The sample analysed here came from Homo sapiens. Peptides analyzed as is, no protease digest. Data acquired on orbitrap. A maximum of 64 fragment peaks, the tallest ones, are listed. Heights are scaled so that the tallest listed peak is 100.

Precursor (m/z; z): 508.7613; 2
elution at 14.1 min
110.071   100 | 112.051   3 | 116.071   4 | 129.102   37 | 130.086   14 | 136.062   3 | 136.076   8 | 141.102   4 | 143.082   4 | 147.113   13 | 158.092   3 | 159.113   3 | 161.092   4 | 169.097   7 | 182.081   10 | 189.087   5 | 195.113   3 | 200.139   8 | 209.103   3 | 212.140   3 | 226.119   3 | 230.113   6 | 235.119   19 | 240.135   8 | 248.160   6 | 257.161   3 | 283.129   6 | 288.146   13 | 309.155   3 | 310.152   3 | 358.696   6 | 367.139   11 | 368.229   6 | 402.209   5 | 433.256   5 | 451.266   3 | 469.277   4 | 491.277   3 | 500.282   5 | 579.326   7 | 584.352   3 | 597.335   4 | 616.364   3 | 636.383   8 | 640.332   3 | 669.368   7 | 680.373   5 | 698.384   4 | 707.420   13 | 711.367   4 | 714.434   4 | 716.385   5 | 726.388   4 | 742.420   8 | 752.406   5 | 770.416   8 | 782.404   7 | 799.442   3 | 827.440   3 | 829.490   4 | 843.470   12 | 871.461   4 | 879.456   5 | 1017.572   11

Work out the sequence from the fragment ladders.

Precursor m/z = 508.7613, charge = 2+, neutral mass = 1015.508 Da.

With water plus a proton (19.018) as the starting point, the y ladder from the C-terminus reads:
y1 182.081: +163.063 = Y
y2 283.129: +101.048 = T
y ion 640.332: +357.203 = a stretch of undetermined residues
y ion 711.367: +71.035 = A
y ion 782.404: +71.037 = A
y ion 879.456: +97.052 = P
Step from the last y ion to MH+: 137.06 = H

Together the steps give HPAA(357.203 Da)TY, with each open stretch written as its mass.

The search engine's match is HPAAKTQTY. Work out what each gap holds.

357.203: KTQ, 357.201 by calculation
Peptide mass: 1015.509 Da (calculated).

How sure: near certain, 99%
What each peak is:
- 110.071: immonium H
- 136.076: immonium Y
- 182.081: y1
- 235.119: b2
- 240.135: PAA internal
- 283.129: y2
- 288.146: b3-18
- 358.696: b7-18(2+)
- 368.229: PAAK internal
- 469.277: PAAKT internal
- 597.335: PAAKTQ internal
- 640.332: y5
- 711.367: y6
- 716.385: b7-18
- 782.404: y7
- 879.456: y8
Likely co-fragmented peptide: STGRPLGTTK [z=2] - y1 147.113, b2 189.087, y2 248.160, b4 402.209, y6 616.364, b7 669.368, b8 770.416, y8 829.490, b9 871.461